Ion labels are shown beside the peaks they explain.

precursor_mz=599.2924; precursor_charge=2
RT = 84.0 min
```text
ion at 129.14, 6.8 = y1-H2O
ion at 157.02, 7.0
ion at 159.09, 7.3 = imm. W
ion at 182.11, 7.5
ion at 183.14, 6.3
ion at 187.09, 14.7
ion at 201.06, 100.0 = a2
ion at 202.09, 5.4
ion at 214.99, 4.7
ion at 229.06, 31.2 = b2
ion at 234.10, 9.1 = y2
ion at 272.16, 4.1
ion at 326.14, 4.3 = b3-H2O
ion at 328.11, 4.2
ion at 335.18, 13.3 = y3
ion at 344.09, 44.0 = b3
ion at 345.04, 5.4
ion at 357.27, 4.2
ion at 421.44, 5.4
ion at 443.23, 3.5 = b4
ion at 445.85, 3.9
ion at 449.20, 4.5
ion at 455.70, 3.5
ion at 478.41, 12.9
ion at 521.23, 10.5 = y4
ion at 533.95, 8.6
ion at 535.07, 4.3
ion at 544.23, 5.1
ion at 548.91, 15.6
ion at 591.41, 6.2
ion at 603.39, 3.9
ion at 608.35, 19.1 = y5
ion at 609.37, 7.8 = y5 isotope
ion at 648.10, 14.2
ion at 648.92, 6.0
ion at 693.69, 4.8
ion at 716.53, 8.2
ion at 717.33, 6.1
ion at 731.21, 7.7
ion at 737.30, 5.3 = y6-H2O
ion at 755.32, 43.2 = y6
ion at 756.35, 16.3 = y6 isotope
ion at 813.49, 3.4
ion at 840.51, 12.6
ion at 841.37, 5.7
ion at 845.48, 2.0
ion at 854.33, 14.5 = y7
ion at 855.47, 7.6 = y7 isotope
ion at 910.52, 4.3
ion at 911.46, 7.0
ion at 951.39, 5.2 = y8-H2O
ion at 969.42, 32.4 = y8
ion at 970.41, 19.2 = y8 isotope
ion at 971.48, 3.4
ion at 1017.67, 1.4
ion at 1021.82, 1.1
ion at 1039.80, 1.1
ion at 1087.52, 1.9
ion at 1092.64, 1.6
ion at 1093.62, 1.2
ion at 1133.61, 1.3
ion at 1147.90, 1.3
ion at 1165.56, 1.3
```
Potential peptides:
* DLDVFSWTSK	secure
Molecular formula: C55H80N12O18; Theoretical neutral mass: 1196.5714 Da; Precursor mass error: -0.9 ppm; Cleavages seen: 7 of 9; Protein: E3 ubiquitin-protein ligase MYCBP2 (Mycbp2, Q7TPH6); Position in protein: 2559-2568; Protein's organism: Mus musculus; Precursor neutral mass: 1196.570 Da

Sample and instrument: Sample from Mus musculus. Sample details: strain: Swiss; material: brain synaptic membrane fraction; time: postnatal day 15. Digestion enzyme: trypsin. Peptides were fragmented with HCD and the spectra were recorded on Orbitrap Fusion. Fragments were measured at unit resolution, so match them within 0.5 m/z.